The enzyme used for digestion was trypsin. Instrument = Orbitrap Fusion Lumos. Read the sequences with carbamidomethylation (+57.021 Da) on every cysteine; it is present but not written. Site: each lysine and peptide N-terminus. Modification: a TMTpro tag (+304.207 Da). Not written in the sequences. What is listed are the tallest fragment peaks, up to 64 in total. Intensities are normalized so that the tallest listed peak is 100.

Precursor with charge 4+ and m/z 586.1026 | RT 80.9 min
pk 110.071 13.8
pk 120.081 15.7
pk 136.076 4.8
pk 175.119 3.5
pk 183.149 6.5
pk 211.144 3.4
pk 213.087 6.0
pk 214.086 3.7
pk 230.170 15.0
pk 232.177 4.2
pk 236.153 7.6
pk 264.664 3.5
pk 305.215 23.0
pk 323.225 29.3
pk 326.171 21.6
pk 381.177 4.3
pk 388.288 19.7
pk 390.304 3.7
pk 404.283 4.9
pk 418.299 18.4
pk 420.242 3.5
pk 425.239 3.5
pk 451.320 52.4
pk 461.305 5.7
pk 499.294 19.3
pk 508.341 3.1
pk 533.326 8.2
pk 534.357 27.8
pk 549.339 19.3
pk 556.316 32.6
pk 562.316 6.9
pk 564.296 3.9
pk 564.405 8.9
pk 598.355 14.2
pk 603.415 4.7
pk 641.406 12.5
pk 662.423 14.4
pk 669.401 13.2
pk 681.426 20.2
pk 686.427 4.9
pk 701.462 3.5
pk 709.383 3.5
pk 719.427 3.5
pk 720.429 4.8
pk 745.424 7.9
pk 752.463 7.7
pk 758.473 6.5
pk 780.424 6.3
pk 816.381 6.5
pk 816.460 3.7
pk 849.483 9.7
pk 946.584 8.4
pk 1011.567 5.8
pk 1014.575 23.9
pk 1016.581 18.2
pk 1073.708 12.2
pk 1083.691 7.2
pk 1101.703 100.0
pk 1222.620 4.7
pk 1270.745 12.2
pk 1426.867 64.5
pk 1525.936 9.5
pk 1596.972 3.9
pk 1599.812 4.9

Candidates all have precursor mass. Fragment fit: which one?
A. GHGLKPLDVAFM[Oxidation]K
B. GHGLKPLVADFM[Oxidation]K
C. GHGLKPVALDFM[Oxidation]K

Selected: A, GHGLKPLDVAFM[Oxidation]K.

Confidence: near certain, 99%
Fragment matches: 1101.703 (b5), 1426.867 (b8), 451.320 (y1), 556.316 (b3), 534.357 (y2-CH4SO), 305.215 (whole tag), 326.171 (internal PLD), 681.426 (y3-CH4SO), 499.294 (b2), 120.081 (imm(F)), 598.355 (y2), 110.071 (imm(H)), 669.401 (b4), 641.406 (a4), 1073.708 (a5), 1525.936 (b9), 745.424 (y3), 752.463 (y4-CH4SO), 1083.691 (b5-H2O), 758.473 (internal KPLD), 183.149 (internal PL-CO), 603.415 (internal GLK), 1596.972 (b10), 816.460 (y4), 425.239 (internal PLDV), 211.144 (internal PL)